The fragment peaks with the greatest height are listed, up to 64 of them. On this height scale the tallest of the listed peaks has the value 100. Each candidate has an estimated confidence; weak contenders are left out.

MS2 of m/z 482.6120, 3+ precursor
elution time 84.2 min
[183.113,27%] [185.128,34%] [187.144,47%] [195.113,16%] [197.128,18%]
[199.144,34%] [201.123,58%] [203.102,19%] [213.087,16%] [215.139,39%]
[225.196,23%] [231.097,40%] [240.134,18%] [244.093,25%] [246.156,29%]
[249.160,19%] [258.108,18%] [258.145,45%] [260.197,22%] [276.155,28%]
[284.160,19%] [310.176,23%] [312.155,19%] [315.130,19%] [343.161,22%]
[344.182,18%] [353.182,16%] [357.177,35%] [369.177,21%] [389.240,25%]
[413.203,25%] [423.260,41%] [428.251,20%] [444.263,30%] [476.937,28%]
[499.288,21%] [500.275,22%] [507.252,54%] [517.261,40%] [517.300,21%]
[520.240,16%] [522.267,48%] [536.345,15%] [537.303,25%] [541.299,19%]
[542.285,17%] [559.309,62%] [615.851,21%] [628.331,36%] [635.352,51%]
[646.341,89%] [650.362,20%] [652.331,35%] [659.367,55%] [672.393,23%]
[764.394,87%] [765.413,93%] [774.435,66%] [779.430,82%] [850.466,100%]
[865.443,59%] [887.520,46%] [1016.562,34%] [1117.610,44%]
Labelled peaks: 276.155 -> y2, 389.240 -> y3, 517.300 -> y4, 646.341 -> y5, 774.435 -> y6, 887.520 -> y7, 444.263 -> y7²⁺, 1016.562 -> y8, 1117.610 -> y9, 615.851 -> y10²⁺, 659.367 -> y11²⁺, 559.309 -> b5, 672.393 -> b6, 650.362 -> b11²⁺, 258.145 -> y2-H2O, 499.288 -> y4-H2O, 500.275 -> y4-NH3, 628.331 -> y5-H2O, 541.299 -> b5-H2O, 542.285 -> b5-NH3, 476.937 -> parent-NH3³⁺, 344.182 -> LTE internal
Proposed sequence: KSLTELKEQLEK, 0.99
Precursor error: +0.3 ppm
Intensity explained: 34%
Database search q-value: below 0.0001
Source protein: DNA-directed RNA polymerase subunit alpha (rpoA, Q8KAJ8)
Taxon: Chlorobaculum tepidum
Neutral mass: 1444.814 Da
Residues whose order the peaks leave open: none
Probable co-eluting peptide: IANELYLK (2+, m/z 482.28): 185.128 -> b2, 260.197 -> y2, 423.260 -> y3, 536.345 -> y4, 779.430 -> y6, 850.466 -> y7

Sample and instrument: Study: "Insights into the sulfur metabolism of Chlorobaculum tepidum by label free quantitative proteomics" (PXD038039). The analysed material came from Chlorobaculum tepidum TLS. Proteolysis: trypsin. For these spectra the fragmentation method was HCD.